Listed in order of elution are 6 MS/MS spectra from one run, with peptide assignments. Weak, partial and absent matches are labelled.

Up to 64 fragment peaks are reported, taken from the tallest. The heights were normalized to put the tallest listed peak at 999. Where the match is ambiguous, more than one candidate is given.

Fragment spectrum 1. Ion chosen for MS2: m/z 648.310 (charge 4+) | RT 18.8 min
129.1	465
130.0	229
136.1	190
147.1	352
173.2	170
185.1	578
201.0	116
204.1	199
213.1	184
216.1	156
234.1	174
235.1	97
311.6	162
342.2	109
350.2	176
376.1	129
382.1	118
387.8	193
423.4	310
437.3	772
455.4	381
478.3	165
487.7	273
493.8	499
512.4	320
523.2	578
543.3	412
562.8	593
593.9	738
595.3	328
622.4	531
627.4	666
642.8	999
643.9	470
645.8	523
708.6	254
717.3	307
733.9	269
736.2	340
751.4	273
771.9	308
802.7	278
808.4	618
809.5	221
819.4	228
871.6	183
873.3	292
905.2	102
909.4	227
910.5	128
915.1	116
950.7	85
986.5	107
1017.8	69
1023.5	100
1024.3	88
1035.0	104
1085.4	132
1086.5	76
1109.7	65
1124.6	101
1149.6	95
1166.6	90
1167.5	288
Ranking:
1. VLHEAEGHIVTC[Trioxidation]ETNTGEVYRGK [fairly confident, 90%]
Bond coverage: 17 of 22 | Measured neutral mass: 2589.211 Da
Annotated peaks: y1-H2O 129.1, imm. Y 136.1, y1 147.1, a2 185.1, y2 204.1, b2 213.1, y3-H2O 342.2, b3 350.2, b8++ 437.3, y8++ 455.4, b9++ 493.8, y9++ 512.4, y4 523.2, b10++ 543.3, y10++ 562.8, b11++ 593.9, b16+++ 595.3, y5 622.4, y11++ 627.4, b13++ 733.9, b7 736.2, y6 751.4, y7 808.4, y7 M+1 809.5, b8 873.3, y8 909.4, y8 M+1 910.5, b9 986.5, y9 1023.5, b10 1085.4, b10 M+1 1086.5, y10 1124.6

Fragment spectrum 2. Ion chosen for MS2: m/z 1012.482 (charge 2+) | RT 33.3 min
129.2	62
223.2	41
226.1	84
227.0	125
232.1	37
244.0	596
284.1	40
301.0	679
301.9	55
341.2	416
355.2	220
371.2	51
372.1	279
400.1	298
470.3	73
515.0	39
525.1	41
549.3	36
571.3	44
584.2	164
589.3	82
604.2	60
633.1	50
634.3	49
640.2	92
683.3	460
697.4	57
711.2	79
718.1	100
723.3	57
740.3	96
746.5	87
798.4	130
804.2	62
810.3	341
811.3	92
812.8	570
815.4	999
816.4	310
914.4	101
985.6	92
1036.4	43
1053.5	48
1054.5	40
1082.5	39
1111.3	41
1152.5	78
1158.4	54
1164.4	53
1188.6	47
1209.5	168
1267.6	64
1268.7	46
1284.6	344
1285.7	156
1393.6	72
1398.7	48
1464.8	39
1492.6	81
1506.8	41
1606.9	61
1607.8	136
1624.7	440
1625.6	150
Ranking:
1. NEGVPENPSN[Deamidated]AVPEKTQVN [fairly confident, 95%]
Bond coverage: 10 of 18 | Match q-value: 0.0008 | Measured neutral mass: 2022.949 Da
Annotated peaks: b2-H2O 226.1, b2-NH3 227.0, y2 232.1, b2 244.0, b3-NH3 284.1, b3 301.0, a4 372.1, b4 400.1, y5-H2O 571.3, y5 589.3, b7-NH3 723.3, b7 740.3, y7-NH3 798.4, y15++ 812.8, y7 815.4, y7 M+1 816.4, y8 914.4, y9 985.6, y10-H2O 1082.5, b12 1209.5, y12-NH3 1267.6, y12-NH3 M+1 1268.7, y12 1284.6, y12 M+1 1285.7, y13 1398.7, y15-NH3 1607.8, y15 1624.7, y15 M+1 1625.6

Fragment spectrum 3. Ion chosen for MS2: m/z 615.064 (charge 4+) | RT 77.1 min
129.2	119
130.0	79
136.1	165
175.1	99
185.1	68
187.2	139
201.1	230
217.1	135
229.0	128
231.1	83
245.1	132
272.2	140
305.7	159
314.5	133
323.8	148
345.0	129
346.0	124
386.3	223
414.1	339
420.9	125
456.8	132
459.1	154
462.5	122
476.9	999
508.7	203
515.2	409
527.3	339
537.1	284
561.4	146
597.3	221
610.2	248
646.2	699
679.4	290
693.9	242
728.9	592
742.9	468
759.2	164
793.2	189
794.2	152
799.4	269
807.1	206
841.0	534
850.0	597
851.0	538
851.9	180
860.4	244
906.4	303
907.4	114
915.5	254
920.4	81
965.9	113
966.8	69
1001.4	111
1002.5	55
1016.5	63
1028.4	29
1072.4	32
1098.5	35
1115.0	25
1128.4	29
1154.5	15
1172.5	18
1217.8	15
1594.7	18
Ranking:
1. RAGELTEDEVERVITIMQ[Deamidated]NPR [fairly confident, 85%]
2. RAGELTEDEVERVITIMQN[Deamidated]PR [doubtful, 10%]
Same sequence; the site is what is uncertain.
Bond coverage: 15 of 20 | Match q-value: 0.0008 | Measured neutral mass: 2456.227 Da
Annotated peaks, assuming the first: y1 175.1, y2 272.2, b6++ 314.5, y5++ 323.8, y3 386.3, b4 414.1, b12+++ 462.5, y4 515.2, b5 527.3, y5 646.2, y11++ 679.4, y12++ 728.9, b13++ 742.9, y6 759.2, y13++ 793.2, b14++ 799.4, b15-H2O++ 841.0, b15++ 850.0, y7 860.4, b16++ 906.4, y15++ 915.5, y16++ 965.9, b9 1001.4, b9 M+1 1002.5, y9 1072.4

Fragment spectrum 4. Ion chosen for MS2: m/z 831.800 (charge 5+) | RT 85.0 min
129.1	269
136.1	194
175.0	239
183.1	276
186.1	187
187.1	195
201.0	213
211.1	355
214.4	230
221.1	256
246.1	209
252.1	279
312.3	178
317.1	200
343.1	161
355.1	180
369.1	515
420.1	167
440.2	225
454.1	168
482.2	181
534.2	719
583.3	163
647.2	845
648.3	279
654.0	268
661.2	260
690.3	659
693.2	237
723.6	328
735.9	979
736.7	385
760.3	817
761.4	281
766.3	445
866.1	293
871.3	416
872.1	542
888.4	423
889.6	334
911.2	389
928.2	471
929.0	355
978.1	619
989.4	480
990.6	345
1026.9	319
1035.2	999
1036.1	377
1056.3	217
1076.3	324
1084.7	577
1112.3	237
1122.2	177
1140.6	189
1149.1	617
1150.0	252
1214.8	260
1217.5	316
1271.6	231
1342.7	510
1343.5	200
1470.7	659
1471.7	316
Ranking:
1. NHEEEMKDLRNVSTGDVNVEMNAAPGVDLTQLLNNMR as its M+1 isotope [fairly confident, 90%]
Bond coverage: 16 of 36 | Measured neutral mass: 4153.964 Da (M+1 peak)
Annotated peaks: y1 175.0, b2 252.1, y3 420.1, a4 482.2, y4 534.2, y5 647.2, y5 M+1 648.3, b18+++ 690.3, b19+++ 723.6, y13++ 735.9, y6 760.3, y6 M+1 761.4, b20+++ 766.3, y7 888.4, b17++ 978.1, y8 989.4, y8 M+1 990.6, b18++ 1035.2, b19++ 1084.7, b20++ 1149.1, b21++ 1214.8, y10 1217.5, b22++ 1271.6, b24++ 1342.7, y13 1470.7, y13 M+1 1471.7

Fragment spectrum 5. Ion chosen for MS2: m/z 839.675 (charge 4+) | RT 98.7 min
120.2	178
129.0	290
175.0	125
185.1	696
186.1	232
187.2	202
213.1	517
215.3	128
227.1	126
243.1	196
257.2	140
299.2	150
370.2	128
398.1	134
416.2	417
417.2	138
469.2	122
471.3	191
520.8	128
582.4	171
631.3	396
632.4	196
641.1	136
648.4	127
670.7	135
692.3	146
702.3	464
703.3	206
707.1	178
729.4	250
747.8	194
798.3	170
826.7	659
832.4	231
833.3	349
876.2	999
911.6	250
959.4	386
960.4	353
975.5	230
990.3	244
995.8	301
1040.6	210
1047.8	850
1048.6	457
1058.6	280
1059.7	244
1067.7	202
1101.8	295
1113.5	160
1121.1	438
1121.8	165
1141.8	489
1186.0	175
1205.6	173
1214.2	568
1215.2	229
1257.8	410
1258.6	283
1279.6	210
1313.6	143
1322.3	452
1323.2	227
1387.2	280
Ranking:
1. VLAGGALEESGEFDDLVSALRSGEVFDKDLSK as its M+2 isotope [fairly confident, 90%]
Bond coverage: 13 of 31 | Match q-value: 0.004 | Measured neutral mass: 3354.671 Da (M+2 peak)
Annotated peaks: imm. F 120.2, y1-H2O 129.0, a2 185.1, b2 213.1, b5 398.1, b6 469.2, b7 582.4, y20+++ or y13++ 747.8, y15++ 826.7, y16++ 876.2, y18++ 990.3, y19++ 1047.8, b12 1113.5, y20++ 1121.1, y21++ 1186.0, y22++ 1214.2, y23++ 1257.8, y24++ 1322.3

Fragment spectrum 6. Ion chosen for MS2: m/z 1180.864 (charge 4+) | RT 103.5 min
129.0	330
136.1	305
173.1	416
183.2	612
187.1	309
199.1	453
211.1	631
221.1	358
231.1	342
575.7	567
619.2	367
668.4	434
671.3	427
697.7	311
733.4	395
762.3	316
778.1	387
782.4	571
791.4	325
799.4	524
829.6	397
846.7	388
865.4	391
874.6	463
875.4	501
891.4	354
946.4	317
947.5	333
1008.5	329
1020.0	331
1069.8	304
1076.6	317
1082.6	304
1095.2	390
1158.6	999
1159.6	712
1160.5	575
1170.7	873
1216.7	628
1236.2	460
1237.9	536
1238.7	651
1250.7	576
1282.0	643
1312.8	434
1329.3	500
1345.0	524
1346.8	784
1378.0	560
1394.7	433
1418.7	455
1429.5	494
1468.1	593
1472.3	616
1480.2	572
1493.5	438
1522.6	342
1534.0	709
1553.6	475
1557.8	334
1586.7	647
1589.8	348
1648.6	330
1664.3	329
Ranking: not identified
Measured neutral mass: 4719.427 Da

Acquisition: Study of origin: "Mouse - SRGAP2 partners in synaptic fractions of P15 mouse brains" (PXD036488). Sample origin: Mus musculus. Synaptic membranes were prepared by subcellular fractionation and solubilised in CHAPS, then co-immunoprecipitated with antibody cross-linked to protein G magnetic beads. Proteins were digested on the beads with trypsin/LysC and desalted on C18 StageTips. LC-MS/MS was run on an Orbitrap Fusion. Digestion protease: trypsin. The instrument in this experiment was Orbitrap Fusion; ions were fragmented by HCD. Fragment tolerance: 0.5 m/z.